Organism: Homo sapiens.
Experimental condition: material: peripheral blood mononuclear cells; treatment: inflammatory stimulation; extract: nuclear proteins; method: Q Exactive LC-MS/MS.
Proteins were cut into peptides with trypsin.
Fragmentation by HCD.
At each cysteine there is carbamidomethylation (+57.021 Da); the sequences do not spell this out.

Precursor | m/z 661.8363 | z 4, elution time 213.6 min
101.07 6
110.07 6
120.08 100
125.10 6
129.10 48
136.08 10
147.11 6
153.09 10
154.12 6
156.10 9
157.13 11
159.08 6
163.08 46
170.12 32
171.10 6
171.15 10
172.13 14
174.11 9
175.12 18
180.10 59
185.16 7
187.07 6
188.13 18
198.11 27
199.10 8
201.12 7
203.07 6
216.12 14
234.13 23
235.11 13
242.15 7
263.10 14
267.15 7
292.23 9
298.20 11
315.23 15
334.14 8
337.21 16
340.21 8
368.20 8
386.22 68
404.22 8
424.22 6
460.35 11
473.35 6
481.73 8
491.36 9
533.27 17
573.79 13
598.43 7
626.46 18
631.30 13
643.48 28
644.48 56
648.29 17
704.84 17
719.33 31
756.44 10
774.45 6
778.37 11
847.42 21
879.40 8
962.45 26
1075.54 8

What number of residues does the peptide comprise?
23 residues long.

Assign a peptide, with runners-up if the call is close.
1. VKIQFGTLSDFFDALDKADETQR (0.99)

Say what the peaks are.
y1 at 175.12; y3 at 404.22; y4 at 533.27; y5 at 648.29; y6 at 719.33; y7 at 847.42; y7²⁺ at 424.22; y8 at 962.45; y8²⁺ at 481.73; y9 at 1075.54; y10²⁺ at 573.79; y11²⁺ at 631.30; y12²⁺ at 704.84; y13²⁺ at 778.37; y15²⁺ at 879.40; b7 at 774.45; y3-H2O at 386.22; b7-H2O at 756.44; internal FDA at 334.14; immonium Q at 101.07; immonium F at 120.08

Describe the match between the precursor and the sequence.
Since the calculated m/z is 661.8368, the error works out to -0.7 ppm.